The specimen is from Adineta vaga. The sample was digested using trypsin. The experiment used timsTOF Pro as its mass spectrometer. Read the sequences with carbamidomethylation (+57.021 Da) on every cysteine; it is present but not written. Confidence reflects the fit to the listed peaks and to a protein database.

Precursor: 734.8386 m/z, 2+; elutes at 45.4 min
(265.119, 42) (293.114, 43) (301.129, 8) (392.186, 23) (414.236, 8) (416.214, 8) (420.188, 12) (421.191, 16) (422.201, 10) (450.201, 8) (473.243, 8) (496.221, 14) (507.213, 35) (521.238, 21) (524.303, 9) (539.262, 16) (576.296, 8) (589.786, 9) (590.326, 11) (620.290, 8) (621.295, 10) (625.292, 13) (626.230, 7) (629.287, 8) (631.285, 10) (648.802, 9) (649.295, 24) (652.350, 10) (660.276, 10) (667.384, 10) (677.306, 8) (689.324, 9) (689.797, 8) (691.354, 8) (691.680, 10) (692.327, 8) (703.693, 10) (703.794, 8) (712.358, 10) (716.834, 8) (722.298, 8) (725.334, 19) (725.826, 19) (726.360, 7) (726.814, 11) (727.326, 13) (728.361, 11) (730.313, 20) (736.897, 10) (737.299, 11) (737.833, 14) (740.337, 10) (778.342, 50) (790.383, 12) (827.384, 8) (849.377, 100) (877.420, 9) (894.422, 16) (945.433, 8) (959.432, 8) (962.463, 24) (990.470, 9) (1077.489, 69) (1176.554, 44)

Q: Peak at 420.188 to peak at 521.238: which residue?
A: Observed 101.050, residue mass 101.048, matched to threonine (T).

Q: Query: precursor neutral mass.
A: 1467.663 Da, which is the difference m/z − 1.00728 multiplied by 2.

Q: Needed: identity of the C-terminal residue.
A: T, that is, threonine.

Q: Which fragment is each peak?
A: a(2)+ = 265.12, b(2)+ = 293.11, internal HY = 301.13, b(3)+ = 392.19, y(3)+ = 420.19, internal EQTH = 496.22, b(4)+ = 507.21, y(4)+ = 521.24, b(5)+ = 620.29, y(5)-H2O+ = 631.29, y(5)+ = 649.30, p-H2O++ = 725.83, y(6)+ = 778.34, y(7)+ = 849.38, y(8)-NH3+ = 945.43, y(8)+ = 962.46, y(9)+ = 1077.49, y(10)+ = 1176.55

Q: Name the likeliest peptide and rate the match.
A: YEVDLAEQTHYT, probability 0.99

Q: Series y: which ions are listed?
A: y3, y4, y5, y6, y7, y8, y9 and y10.